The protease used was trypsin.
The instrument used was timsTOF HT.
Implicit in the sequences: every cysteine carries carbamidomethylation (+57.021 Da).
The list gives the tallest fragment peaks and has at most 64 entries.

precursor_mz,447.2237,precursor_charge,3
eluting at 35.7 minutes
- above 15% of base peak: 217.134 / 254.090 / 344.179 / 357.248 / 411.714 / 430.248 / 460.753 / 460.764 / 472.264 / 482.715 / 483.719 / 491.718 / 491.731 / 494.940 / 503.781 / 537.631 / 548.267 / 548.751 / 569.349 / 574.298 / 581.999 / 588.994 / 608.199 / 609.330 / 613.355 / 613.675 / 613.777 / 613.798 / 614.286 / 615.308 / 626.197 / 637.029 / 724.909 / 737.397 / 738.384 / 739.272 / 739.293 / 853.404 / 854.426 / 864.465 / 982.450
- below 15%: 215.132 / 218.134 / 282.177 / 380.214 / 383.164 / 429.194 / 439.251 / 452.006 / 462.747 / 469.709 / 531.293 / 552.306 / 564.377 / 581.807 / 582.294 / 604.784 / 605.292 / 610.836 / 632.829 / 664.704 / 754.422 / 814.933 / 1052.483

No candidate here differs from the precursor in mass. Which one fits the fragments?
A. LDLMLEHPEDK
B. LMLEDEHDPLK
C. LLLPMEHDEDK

(B)

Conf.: 99%
Fragment annotation: y7 853.404, y9^2 548.267, y3 357.248, y8 982.450, y5 609.330, y8^2 491.731, y6 738.384, a2 217.134, y10^2 613.798, y8-H2O^2 482.715, y10-H2O^2 604.784